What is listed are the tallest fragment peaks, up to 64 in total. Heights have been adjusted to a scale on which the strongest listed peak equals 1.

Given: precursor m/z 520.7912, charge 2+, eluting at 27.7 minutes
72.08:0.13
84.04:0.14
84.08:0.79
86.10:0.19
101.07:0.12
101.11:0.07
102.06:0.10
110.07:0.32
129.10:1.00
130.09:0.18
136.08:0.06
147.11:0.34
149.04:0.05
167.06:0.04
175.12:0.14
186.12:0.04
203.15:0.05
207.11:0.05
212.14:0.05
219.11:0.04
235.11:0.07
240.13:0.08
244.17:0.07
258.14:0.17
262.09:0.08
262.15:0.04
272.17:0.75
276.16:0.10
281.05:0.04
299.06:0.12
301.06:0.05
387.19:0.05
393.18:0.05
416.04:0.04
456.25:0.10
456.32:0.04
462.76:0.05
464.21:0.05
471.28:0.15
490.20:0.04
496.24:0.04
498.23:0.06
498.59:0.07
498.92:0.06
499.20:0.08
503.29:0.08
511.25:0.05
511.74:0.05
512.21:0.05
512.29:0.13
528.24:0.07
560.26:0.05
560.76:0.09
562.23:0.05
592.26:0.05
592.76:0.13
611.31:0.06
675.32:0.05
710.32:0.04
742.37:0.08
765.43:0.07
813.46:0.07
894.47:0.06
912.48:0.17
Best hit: KGISHLEEK
Confidence: 99%
Elemental formula: C45H77N13O15
Monoisotopic mass: 1039.5662 Da
Precursor error: +1.6 ppm
Intensity explained: 50%
Bond coverage: 6 of 8
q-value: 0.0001
Source protein: Splicing factor Cactin (CACTIN, Q8WUQ7)
Position in protein: 219-227
Organism: Homo sapiens
Order not shown by the fragments: S4-H5, L6-E7
Peak annotations: 84.04 imm. E-H2O; 84.08 imm. K-NH3; 86.10 imm. L/I; 101.11 a1; 102.06 imm. E; 110.07 imm. H; 129.10 y1-H2O; 130.09 y1-NH3; 147.11 y1; 186.12 b2; 258.14 y2-H2O; 262.15 b5++; 276.16 y2; 387.19 y3-H2O; 742.37 y6; 765.43 b7; 894.47 b8; 912.48 y8

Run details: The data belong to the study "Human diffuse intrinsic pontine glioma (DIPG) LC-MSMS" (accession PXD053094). Source organism: Homo sapiens. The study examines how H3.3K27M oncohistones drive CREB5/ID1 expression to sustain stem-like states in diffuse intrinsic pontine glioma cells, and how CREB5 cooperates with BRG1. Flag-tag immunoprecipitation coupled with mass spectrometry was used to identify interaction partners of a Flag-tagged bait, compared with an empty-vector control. Sample conditions: material: anti-Flag immunoprecipitate from whole-cell lysate; extract: Flag affinity pull-down, SDS-PAGE gel bands. Proteolytic enzyme: trypsin. The instrument in this experiment was Q Exactive HF; ions were fragmented by HCD.